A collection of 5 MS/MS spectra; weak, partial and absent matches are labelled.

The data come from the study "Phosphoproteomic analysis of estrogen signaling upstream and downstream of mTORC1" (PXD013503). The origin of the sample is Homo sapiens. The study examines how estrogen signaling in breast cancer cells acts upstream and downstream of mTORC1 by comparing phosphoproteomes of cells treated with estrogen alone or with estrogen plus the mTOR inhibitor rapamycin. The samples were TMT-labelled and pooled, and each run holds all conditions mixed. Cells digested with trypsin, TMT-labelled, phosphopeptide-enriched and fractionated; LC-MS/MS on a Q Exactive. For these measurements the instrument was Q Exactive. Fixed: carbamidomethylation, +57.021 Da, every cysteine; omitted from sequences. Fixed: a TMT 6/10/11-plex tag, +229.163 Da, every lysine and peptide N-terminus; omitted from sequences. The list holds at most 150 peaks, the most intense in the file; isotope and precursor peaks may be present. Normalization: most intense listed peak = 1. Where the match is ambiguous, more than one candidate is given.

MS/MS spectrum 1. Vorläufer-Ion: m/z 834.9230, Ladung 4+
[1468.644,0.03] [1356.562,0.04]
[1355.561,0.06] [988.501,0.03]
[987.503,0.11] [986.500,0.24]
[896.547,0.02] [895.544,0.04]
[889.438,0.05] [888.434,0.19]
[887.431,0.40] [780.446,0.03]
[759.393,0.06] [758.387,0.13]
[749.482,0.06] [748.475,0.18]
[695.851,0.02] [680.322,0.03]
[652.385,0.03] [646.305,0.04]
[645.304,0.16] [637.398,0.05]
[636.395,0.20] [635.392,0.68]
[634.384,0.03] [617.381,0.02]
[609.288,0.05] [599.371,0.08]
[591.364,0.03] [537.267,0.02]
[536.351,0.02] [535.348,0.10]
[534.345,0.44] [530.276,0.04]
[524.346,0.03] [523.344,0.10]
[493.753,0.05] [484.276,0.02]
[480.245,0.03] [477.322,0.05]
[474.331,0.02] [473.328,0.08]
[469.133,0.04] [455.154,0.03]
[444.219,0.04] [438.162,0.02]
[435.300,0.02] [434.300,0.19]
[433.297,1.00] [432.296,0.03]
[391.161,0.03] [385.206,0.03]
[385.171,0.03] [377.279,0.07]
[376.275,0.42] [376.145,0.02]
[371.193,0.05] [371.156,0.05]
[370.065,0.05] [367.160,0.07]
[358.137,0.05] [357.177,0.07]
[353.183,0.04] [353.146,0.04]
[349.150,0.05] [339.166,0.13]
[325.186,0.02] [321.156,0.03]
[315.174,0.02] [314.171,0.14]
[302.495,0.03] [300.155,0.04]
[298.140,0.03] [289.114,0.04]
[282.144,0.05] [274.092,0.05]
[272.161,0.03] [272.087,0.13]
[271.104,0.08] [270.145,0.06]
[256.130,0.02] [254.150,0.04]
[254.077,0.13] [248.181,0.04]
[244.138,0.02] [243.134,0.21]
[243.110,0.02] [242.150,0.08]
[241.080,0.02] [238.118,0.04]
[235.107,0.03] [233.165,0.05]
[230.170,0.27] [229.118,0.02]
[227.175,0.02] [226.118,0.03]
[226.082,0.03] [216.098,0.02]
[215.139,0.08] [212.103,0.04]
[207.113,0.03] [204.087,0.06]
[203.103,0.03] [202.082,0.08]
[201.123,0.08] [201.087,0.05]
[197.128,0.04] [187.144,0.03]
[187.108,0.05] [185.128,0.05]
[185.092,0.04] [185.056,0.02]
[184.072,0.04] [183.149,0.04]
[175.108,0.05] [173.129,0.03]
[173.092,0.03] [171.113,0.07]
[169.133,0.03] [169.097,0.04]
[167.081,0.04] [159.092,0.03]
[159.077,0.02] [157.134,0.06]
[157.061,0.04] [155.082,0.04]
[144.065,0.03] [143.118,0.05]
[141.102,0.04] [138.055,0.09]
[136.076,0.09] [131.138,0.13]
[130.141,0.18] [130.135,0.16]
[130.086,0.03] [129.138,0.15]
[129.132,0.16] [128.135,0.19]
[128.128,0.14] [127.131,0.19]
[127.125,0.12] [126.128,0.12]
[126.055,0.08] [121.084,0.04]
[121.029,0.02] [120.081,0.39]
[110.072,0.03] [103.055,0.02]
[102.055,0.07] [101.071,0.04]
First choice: unassigned

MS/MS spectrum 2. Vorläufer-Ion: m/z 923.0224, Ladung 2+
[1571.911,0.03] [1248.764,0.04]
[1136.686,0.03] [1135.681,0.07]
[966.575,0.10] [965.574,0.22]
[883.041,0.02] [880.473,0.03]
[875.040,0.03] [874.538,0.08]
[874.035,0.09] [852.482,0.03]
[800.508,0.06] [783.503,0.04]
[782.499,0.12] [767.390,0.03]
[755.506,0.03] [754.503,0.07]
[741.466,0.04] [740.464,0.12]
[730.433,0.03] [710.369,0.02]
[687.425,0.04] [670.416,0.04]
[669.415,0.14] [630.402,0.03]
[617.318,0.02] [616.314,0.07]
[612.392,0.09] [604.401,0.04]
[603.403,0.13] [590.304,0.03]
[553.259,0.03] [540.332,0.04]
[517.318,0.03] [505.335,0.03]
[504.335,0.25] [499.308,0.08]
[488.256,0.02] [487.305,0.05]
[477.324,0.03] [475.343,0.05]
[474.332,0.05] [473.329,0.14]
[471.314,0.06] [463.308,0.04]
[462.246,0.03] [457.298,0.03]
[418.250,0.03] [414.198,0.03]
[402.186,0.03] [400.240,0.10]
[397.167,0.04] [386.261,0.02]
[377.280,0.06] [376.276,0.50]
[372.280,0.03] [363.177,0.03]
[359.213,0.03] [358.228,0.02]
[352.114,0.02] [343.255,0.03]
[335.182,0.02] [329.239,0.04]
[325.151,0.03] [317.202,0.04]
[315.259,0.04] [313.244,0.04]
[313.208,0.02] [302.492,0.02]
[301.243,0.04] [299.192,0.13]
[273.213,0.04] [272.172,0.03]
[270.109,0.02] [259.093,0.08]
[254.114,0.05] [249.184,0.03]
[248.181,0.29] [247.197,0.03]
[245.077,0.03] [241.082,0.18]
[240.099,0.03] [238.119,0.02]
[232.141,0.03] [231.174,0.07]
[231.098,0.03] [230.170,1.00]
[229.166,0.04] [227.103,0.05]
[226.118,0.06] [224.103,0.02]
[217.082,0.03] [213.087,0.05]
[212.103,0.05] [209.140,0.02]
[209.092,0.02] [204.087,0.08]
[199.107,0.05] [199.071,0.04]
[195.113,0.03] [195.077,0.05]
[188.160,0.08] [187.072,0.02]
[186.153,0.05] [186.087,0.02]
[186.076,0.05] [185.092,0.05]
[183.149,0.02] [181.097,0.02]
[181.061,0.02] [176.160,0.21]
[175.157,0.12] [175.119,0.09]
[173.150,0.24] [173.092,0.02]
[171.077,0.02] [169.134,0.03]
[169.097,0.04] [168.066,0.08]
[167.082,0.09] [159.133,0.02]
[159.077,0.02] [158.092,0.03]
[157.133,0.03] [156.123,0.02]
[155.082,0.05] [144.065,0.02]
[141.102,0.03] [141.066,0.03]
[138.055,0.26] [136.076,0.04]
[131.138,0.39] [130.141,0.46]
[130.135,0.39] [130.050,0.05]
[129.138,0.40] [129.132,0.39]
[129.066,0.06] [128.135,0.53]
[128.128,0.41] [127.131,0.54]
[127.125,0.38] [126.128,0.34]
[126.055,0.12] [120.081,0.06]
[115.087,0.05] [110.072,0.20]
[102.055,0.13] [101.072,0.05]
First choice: S[Phospho]TVLGLPQHVQK (90%); else ST[Phospho]VLGLPQHVQK (5%)
The fragments leave the site open.
Ion assignments, assuming the first: [(376.276, "y1"), (504.335, "y2"), (603.403, "y3"), (740.464, "y4"), (965.574, "y6"), (1135.681, "y8"), (1248.764, "y9"), (397.167, "b1"), (710.369, "b4"), (767.390, "b5"), (880.473, "b6"), (487.305, "y2-NH3"), (400.240, "b2-H3PO4"), (499.308, "b3-H3PO4"), (612.392, "b4-H3PO4"), (669.415, "b5-H3PO4"), (782.499, "b6-H3PO4"), (852.482, "a6"), (874.035, "precursor-H3PO4²⁺"), (363.177, "internal PQH"), (462.246, "internal PQHV"), (590.304, "internal PQHVQ"), (101.072, "imm(Q)"), (110.072, "imm(H)"), (230.170, "cleaved tag"), (126.128, "tag reporter"), (127.125, "tag reporter"), (127.131, "tag reporter"), (128.128, "tag reporter"), (128.135, "tag reporter"), (129.132, "tag reporter"), (129.138, "tag reporter"), (130.135, "tag reporter"), (130.141, "tag reporter"), (131.138, "tag reporter"), (231.174, "cleaved tag M+1"), (377.280, "y1 M+1"), (505.335, "y2 M+1"), (604.401, "y3 M+1"), (670.416, "b5-H3PO4 M+1"), (741.466, "y4 M+1"), (783.503, "b6-H3PO4 M+1"), (874.538, "precursor-H3PO4²⁺ M+1"), (875.040, "precursor-H3PO4²⁺ M+2"), (966.575, "y6 M+1"), (1136.686, "y8 M+1")]

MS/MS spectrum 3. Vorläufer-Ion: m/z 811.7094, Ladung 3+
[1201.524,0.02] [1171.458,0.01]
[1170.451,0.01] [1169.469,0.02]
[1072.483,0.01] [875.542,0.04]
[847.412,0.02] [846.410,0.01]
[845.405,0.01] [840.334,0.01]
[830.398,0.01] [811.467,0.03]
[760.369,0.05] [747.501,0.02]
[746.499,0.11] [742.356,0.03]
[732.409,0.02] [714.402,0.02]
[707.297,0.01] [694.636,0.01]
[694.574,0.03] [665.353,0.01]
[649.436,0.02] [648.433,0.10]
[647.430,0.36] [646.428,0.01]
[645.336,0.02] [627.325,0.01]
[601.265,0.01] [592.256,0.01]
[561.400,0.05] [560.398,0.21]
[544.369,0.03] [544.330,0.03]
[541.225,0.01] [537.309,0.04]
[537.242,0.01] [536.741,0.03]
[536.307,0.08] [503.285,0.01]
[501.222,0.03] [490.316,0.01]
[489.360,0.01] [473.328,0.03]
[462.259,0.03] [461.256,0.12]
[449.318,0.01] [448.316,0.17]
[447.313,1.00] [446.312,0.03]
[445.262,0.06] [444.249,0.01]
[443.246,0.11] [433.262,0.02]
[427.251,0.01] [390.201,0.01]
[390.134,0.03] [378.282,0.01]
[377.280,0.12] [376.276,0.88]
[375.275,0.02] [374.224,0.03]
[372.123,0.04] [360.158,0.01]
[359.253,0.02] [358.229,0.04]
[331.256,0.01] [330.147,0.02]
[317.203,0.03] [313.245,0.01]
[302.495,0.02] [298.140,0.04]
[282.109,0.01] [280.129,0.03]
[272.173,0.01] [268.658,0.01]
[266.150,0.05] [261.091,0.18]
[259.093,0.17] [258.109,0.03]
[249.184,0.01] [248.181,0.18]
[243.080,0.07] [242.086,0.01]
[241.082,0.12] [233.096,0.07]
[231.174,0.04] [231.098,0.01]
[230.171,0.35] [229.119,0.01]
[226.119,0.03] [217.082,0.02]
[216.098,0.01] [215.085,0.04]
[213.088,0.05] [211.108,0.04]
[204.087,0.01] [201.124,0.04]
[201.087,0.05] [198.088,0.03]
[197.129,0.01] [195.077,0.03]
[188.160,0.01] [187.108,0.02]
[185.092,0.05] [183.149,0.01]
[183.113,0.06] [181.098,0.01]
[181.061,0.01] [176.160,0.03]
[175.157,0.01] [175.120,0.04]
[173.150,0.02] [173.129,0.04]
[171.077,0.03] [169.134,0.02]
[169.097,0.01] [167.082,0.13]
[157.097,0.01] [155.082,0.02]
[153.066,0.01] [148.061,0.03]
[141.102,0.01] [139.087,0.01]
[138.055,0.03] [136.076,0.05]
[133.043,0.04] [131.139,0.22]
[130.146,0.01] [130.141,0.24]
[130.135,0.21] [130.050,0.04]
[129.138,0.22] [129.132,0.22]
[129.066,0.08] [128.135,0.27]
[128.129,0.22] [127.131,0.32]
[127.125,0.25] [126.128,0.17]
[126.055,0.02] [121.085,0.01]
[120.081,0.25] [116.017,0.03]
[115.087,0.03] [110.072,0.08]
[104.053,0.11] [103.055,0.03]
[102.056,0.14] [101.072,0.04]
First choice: SGSPSDNS[Phospho]GAEEMEVSLAK (95%)
Ion assignments: [(376.276, "y1"), (447.313, "y2"), (560.398, "y3"), (647.430, "y4"), (746.499, "y5"), (875.542, "y6"), (317.203, "b1"), (374.224, "b2"), (461.256, "b3"), (645.336, "b5"), (760.369, "b6"), (1169.469, "b10"), (359.253, "y1-NH3"), (443.246, "b3-H2O"), (627.325, "b5-H2O"), (742.356, "b6-H2O"), (433.262, "a3"), (101.072, "internal GA-CO"), (129.066, "internal GA"), (157.097, "internal SP-CO"), (167.082, "internal SP-H2O"), (169.097, "internal VS-H2O"), (173.129, "internal SL-CO"), (183.113, "internal SL-H2O"), (185.092, "internal SP"), (187.108, "internal VS"), (201.087, "internal AE"), (201.124, "internal SL"), (211.108, "internal EV-H2O"), (229.119, "internal EV"), (231.098, "internal EE-CO"), (233.096, "internal EM-CO"), (241.082, "internal EE-H2O"), (243.080, "internal EM-H2O"), (258.109, "internal GAE"), (259.093, "internal EE"), (261.091, "internal EM"), (360.158, "internal MEV"), (372.123, "internal EEM-H2O"), (390.134, "internal EEM"), (102.056, "imm(E)"), (104.053, "imm(M)"), (230.171, "cleaved tag"), (126.128, "tag reporter"), (127.125, "tag reporter"), (127.131, "tag reporter"), (128.129, "tag reporter"), (128.135, "tag reporter"), (129.132, "tag reporter"), (129.138, "tag reporter"), (130.135, "tag reporter"), (130.141, "tag reporter"), (130.146, "tag reporter"), (131.139, "tag reporter"), (231.174, "cleaved tag M+1"), (242.086, "internal EE-H2O M+1"), (377.280, "y1 M+1"), (378.282, "y1 M+2"), (444.249, "b3-H2O M+1"), (448.316, "y2 M+1"), (449.318, "y2 M+2"), (462.259, "b3 M+1"), (561.400, "y3 M+1"), (648.433, "y4 M+1"), (649.436, "y4 M+2"), (747.501, "y5 M+1")]

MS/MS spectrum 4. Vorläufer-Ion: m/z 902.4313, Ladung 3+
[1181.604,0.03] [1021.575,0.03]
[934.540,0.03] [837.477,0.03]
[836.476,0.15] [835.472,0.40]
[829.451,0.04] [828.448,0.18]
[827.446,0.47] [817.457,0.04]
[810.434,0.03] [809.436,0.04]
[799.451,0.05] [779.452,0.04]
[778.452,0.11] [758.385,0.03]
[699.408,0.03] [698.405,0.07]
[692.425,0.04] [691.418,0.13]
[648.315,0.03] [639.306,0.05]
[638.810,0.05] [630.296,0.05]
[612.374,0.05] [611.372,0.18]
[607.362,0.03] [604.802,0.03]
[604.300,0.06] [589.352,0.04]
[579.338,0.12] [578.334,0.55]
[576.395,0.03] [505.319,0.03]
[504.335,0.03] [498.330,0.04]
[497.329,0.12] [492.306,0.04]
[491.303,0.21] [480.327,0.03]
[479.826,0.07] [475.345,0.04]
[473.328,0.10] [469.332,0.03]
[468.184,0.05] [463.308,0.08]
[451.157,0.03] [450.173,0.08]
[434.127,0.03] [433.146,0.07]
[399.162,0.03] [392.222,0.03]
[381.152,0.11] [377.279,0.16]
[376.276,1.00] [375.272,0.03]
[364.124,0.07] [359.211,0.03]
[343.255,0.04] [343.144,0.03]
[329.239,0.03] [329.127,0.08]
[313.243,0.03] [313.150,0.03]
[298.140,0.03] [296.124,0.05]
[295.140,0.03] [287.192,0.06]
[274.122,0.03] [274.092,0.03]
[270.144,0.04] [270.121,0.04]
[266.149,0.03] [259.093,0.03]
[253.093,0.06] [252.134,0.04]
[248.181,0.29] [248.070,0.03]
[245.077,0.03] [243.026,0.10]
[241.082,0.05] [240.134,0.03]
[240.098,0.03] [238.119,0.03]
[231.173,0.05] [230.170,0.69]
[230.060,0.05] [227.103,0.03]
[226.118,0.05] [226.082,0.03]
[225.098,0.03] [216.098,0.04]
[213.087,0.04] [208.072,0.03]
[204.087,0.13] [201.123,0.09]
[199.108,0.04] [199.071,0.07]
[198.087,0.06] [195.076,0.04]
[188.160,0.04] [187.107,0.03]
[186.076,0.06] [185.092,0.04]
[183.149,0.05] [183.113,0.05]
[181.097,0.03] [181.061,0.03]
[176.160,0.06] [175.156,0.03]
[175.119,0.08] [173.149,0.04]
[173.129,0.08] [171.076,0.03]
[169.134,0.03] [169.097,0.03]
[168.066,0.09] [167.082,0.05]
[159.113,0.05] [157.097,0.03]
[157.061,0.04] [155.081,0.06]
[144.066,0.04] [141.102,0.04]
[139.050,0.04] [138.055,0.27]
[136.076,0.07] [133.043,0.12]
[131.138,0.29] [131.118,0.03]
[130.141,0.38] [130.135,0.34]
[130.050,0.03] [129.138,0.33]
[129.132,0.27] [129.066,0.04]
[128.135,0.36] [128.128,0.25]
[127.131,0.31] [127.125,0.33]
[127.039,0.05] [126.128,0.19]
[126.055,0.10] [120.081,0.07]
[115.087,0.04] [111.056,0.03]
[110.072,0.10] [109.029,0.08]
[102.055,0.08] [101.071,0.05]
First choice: unidentified

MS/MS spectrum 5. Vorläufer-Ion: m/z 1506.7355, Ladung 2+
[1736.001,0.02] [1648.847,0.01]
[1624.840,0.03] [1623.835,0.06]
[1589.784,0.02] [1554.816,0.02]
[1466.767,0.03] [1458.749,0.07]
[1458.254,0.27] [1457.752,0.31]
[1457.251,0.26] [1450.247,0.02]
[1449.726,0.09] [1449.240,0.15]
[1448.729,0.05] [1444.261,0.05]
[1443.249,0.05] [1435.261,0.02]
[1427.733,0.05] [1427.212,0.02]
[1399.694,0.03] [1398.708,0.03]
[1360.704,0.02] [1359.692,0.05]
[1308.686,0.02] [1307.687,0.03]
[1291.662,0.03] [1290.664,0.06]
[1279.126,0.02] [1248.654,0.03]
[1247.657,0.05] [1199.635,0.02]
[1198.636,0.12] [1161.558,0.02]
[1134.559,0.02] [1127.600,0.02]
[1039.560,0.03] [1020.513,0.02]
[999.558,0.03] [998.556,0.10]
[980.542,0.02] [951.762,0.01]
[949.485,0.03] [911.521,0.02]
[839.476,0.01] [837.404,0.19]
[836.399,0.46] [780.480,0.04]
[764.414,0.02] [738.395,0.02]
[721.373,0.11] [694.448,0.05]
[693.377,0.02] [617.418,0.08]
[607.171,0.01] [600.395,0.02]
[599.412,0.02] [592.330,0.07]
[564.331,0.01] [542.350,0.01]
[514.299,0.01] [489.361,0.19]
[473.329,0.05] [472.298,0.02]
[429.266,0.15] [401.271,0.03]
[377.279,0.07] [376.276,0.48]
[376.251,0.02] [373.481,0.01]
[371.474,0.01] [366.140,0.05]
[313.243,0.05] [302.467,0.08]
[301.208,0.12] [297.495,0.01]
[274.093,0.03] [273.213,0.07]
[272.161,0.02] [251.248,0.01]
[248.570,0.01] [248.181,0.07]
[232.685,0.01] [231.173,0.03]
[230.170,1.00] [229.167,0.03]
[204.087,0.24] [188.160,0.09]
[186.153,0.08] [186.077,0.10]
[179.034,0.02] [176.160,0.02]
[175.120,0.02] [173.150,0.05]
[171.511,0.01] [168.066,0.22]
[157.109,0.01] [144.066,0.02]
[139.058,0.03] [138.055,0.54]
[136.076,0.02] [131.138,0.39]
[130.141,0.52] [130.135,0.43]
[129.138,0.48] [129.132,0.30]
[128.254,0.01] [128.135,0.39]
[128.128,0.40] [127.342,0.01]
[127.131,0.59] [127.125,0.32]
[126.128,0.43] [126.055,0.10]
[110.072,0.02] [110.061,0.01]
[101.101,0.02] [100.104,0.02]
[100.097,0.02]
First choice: AQYEDIANRS[Phospho]RAEAESMYQIK with an M+1 precursor (99%)
Ion assignments: [(376.276, "y1"), (489.361, "y2"), (617.418, "y3"), (780.480, "y4"), (911.521, "y5"), (998.556, "y6"), (1127.600, "y7"), (1198.636, "y8"), (1398.708, "y10"), (1554.816, "y11"), (301.208, "b1"), (429.266, "b2"), (592.330, "b3"), (721.373, "b4"), (836.399, "b5"), (949.485, "b6"), (1020.513, "b7"), (1134.559, "b8"), (1290.664, "b9"), (599.412, "y3-H2O"), (600.395, "y3-NH3"), (980.542, "y6-H2O"), (1623.835, "y12-H3PO4"), (1039.560, "y16-H3PO4²⁺"), (1359.692, "b10-H3PO4"), (273.213, "a1"), (401.271, "a2"), (564.331, "a3"), (693.377, "a4"), (1457.251, "precursor-H3PO4²⁺"), (136.076, "imm(Y)"), (230.170, "cleaved tag"), (126.128, "tag reporter"), (127.125, "tag reporter"), (127.131, "tag reporter"), (128.128, "tag reporter"), (128.135, "tag reporter"), (129.132, "tag reporter"), (129.138, "tag reporter"), (130.135, "tag reporter"), (130.141, "tag reporter"), (131.138, "tag reporter"), (231.173, "cleaved tag M+1"), (377.279, "y1 M+1"), (837.404, "b5 M+1"), (999.558, "y6 M+1"), (1199.635, "y8 M+1"), (1291.662, "b9 M+1"), (1360.704, "b10-H3PO4 M+1"), (1399.694, "y10 M+1"), (1457.752, "precursor-H3PO4²⁺ M+1"), (1458.254, "precursor-H3PO4²⁺ M+2"), (1458.749, "precursor-H3PO4²⁺ M+3"), (1624.840, "y12-H3PO4 M+1")]